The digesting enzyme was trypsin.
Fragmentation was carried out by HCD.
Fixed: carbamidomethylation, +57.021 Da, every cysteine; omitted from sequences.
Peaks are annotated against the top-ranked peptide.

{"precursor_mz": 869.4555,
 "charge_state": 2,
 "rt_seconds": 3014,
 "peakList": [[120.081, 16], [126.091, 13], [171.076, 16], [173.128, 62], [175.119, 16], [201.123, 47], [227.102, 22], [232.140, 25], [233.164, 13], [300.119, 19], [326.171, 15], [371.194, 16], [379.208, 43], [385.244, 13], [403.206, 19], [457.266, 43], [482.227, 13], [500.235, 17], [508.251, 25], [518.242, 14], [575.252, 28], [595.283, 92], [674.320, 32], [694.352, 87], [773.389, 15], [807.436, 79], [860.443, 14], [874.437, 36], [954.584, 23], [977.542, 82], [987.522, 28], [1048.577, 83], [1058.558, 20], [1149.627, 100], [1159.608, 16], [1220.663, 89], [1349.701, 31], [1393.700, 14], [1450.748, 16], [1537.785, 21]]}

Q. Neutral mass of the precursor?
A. It comes to 1736.896 Da, via (m/z − 1.00728) × 2.

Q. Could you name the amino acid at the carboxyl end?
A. Arginine, R.

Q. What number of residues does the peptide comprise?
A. Length: 16 residues.

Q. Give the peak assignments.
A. 175.119 (y1 +R) | 232.140 (y2 +G) | 379.208 (y3 +F) | 508.251 (y4 +E) | 595.283 (y5 +S) | 694.352 (y6 +V) | 807.436 (y7 +I) | 977.542 (y8 +K(+42.01)) | 1048.577 (y9 +A) | 1149.627 (y10 +T) | 1220.663 (y11 +A) | 1349.701 (y12 +E) | 1450.748 (y13 +T) | 1537.785 (y14 +S) | 201.123 (b2 +SL) | 518.242 (b5 +STE) | 371.194 (b4-H2O) | 500.235 (b5-H2O) | 773.389 (b15-H2O++) | 173.128 (a2) | 860.443 (prec-H2O++) | 120.081 (imm(F)) | 126.091 (imm(K(ac)-NH3))

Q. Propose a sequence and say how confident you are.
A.
1. SLSTEATAK(+42.01)IVSEFGR: 90%

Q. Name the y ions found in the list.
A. y1, y2, y3, y4, y5, y6, y7, y8, y9, y10, y11, y12, y13 and y14.

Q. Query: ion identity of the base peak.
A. For m/z 1149.627, the assignment is y10: the last 10 residues (TAKIVSEFGR), charge 1+.